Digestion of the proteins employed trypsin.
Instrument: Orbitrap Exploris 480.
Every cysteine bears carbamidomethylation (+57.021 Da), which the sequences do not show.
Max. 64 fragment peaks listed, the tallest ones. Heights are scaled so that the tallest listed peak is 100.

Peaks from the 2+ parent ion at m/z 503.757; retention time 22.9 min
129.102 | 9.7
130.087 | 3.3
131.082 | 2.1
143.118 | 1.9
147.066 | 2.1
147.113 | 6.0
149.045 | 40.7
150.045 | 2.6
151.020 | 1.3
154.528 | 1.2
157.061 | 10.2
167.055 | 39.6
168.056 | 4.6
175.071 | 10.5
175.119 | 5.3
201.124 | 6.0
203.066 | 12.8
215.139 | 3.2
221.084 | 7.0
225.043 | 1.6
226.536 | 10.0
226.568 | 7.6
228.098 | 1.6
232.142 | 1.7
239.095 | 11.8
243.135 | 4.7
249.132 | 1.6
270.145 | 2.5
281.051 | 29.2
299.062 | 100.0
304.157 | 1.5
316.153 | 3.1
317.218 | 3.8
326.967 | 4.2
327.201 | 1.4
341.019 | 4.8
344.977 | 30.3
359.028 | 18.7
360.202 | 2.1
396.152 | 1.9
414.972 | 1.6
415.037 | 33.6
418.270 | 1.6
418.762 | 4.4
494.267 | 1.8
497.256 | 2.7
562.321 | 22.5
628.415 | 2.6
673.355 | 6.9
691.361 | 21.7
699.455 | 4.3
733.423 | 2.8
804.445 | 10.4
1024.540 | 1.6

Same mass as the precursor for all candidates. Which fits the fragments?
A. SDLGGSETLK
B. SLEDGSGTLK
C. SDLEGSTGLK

Candidate C, SDLEGSTGLK. How many b and y ions match? 5 for A, 4 for B and 8 for C.

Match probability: 99%
Interpreted peaks: 562.321 (y6); 691.361 (y7); 203.066 (b2); 175.071 (a2); 804.445 (y8); 129.102 (y1-18); 673.355 (y7-18); 147.113 (y1); 317.218 (y3); 130.087 (y1-17); 316.153 (b3); 418.270 (y4)